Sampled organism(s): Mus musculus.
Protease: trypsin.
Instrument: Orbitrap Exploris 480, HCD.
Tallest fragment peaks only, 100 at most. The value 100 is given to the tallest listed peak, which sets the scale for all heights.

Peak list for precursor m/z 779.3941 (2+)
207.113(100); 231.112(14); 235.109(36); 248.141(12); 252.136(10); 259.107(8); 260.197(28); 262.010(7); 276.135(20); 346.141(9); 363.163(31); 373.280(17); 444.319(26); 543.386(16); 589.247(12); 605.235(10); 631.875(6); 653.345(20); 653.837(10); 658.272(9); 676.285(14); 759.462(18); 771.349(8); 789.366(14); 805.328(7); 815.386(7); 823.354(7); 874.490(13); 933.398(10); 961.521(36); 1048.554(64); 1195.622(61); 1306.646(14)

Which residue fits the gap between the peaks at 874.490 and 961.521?
The spacing comes out at 87.031. That corresponds to serine (S), residue mass 87.032.

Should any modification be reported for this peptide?
No reportable modification.

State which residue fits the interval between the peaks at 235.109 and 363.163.
Taking the difference yields 128.054, in agreement with glutamine (Q), residue mass 128.059.

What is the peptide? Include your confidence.
SFQFSSDSEVAILK (confidence 99%)

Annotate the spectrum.
- 207.113: a2
- 235.109: b2
- 248.141: int(FQ-CO)
- 260.197: y2
- 276.135: int(FQ)
- 346.141: b3-NH3
- 363.163: b3
- 373.280: y3
- 444.319: y4
- 543.386: y5
- 653.345: y12-H2O 2+
- 653.837: y12-NH3 2+
- 759.462: y7
- 874.490: y8
- 961.521: y9
- 1048.554: y10
- 1195.622: y11
- 1306.646: y12-NH3